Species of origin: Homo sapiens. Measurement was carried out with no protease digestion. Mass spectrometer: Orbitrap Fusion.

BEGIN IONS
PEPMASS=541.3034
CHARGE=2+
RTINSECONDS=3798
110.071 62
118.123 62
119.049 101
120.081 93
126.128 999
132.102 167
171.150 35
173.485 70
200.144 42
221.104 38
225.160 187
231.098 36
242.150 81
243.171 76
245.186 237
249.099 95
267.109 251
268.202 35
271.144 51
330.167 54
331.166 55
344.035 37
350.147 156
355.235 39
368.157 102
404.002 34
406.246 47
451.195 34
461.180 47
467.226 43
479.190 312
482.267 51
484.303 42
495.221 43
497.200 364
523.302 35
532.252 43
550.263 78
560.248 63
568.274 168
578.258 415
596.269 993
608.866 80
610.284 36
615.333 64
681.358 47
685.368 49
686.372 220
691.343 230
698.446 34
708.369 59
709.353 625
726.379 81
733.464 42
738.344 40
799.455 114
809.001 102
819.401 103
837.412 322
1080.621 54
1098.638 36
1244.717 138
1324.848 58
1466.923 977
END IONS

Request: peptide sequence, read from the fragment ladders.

In neutral form, the 2+ precursor at m/z 541.3034 has a mass of 1080.592 Da.

b-ion series, N-terminus onward, starting at 1.007 (a proton):
b2 267.109: +266.102 = maybe E + H; order not shown
b3 368.157: +101.048 = T
b4 497.200: +129.043 = E
b5 596.269: +99.069 = V
b6 709.353: +113.084 = L/I
b7 837.412: +128.059 = Q
Interval from the last b ion to the full peptide (MH+ less H2O): 226.18 = a gap consistent with L/I + L/I

Together the steps give {266.102}TEVLQ{226.18}, with each open stretch written as its mass. I and L are not distinguished.

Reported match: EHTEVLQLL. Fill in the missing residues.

266.102 Da is EH, whose residues add up to 266.102.
226.18 Da is LL, whose residues add up to 226.168.
Whole peptide: calculated 1080.582 Da, measured 1080.592.

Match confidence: secure, 99%
Ions assigned: 596.269: b5 | 709.353: b6 | 578.258: b5-18 | 497.200: b4 | 837.412: b7 | 479.190: b4-18 | 267.109: b2 | 245.186: y2 | 691.343: b6-18 | 568.274: a5 | 132.102: y1 | 350.147: b3-18 | 819.401: b7-18 | 368.157: b3 | 242.150: int. LQ | 110.071: Imm-H | 330.167: int. TEV | 681.358: a6 | 467.226: int. HTEV | 355.235: y3-18 | 231.098: int. TE